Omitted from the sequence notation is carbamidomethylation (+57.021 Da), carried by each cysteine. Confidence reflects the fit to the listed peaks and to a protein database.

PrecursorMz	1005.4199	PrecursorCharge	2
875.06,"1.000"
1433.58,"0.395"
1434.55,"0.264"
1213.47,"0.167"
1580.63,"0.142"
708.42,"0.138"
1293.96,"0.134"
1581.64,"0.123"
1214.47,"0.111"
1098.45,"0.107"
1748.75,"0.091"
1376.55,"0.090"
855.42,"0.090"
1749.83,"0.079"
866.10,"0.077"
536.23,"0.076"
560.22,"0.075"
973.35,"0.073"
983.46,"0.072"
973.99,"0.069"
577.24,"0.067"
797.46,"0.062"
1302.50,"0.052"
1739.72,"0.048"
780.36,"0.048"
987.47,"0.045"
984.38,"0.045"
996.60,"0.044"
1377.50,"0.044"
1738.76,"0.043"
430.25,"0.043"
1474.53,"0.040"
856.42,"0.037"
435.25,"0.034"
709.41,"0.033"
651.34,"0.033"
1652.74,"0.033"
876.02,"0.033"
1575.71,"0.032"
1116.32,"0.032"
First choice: M(ox)NPAFGYDDQFGDTYPR (0.99)
Mods: oxidation on M1
Theoretical neutral mass: 2008.8261 Da
Precursor mass error: -0.4 ppm
Share of listed intensity explained: 88%
Cleavages seen: 13 of 16
Order taken from the database: M1-N2, P3-A4, P16-R17
What each peak is: 430.25 b4 | 435.25 y3 | 536.23 y4 | 560.22 b5-17 | 577.24 b5 | 651.34 y5 | 708.42 y6 | 709.41 y6 isotope | 780.36 b7-17 | 797.46 b7 | 855.42 y7 | 856.42 y7 isotope | 875.06 y15(2+) | 983.46 y8 | 984.38 y8 isotope | 996.60 parent-18(2+) | 1098.45 y9 | 1213.47 y10 | 1214.47 y10 isotope | 1302.50 b11 | 1376.55 y11 | 1377.50 y11 isotope | 1433.58 y12 | 1434.55 y12 isotope | 1474.53 b13 | 1575.71 b14 | 1580.63 y13 | 1581.64 y13 isotope | 1738.76 b15 | 1739.72 b15 isotope | 1748.75 y15 | 1749.83 y15 isotope

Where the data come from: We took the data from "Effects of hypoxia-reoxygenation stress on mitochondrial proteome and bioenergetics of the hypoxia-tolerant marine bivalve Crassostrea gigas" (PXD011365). The origin of the sample is Magallana gigas. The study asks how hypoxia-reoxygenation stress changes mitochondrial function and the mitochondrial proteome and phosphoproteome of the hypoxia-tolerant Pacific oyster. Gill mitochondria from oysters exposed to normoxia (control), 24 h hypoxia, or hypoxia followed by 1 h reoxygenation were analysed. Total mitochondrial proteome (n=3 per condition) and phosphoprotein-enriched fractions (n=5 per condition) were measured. The sample: material: gill mitochondria; extract: phosphoprotein-enriched mitochondrial proteins. The protease here was trypsin. MS2 resolution: low (0.5 m/z tolerance).